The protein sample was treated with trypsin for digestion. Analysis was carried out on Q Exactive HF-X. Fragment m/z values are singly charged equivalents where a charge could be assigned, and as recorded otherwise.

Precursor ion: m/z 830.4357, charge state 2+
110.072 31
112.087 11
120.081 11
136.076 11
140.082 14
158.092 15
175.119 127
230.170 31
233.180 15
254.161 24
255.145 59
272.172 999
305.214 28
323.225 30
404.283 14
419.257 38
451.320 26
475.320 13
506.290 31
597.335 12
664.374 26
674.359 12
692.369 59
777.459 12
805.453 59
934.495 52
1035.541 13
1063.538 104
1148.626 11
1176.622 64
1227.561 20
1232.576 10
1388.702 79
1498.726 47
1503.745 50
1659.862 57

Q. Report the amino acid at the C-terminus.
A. Arginine (R).

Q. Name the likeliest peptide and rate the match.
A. [TMTpro]-NSWIEELPDPR (99%)

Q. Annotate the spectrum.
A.
272.172 y2
175.119 y1
1063.538 b6
1388.702 b9
1176.622 b7
255.145 y2-NH3
805.453 b4
692.369 b3
1659.862 precursor
934.495 b5
419.257 b1
506.290 b2
305.214 cleaved tag
664.374 a3
254.161 y2-H2O
158.092 y1-NH3
1035.541 a6
597.335 y5
777.459 a4
674.359 b3-H2O
1148.626 a7
112.087 immonium R-NH3

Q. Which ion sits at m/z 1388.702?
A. m/z 1388.702, ion b9, the first 9 residues (NSWIEELPD), charge 1+.